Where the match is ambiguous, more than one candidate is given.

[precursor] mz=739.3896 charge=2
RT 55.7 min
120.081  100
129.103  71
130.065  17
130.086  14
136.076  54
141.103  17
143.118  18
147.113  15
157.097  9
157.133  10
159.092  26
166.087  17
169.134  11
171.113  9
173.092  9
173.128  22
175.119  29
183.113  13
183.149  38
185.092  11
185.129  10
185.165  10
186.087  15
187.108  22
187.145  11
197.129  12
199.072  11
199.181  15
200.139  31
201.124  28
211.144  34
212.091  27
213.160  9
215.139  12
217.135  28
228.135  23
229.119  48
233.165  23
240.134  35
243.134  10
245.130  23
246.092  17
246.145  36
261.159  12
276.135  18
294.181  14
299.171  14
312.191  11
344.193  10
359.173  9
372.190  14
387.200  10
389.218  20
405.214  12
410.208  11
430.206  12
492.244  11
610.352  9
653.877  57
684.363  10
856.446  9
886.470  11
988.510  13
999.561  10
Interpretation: EKFSPLTANLMNL
Confidence: 0.80
Peak identities: {"120.081": "imm. F", "228.135": "y2-H2O+", "229.119": "y2-NH3+", "240.134": "b2-H2O+", "246.145": "y2+", "294.181": "int PLT-H2O", "299.171": "int ANL", "312.191": "int PLT", "359.173": "y3-H2O+", "387.200": "b3-H2O+", "405.214": "b3+", "492.244": "b4+", "610.352": "int PLTANL", "684.363": "b6-H2O+", "856.446": "b8-H2O+", "988.510": "b9+"}

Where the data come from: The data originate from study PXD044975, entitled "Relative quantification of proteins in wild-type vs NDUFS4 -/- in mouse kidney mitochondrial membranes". The sample originates from Mus musculus. The study examines how loss of complex I subunit NDUFS4, in a mouse model of Leigh syndrome, affects complex I structure, assembly and function. This dataset gives label-free relative quantification of proteins in kidney mitochondrial membranes from wild-type and ndufs4 knockout littermates, with repeated injections of one sample per genotype. Proteins were cut into peptides with trypsin. Measured on Q Exactive HF (HCD).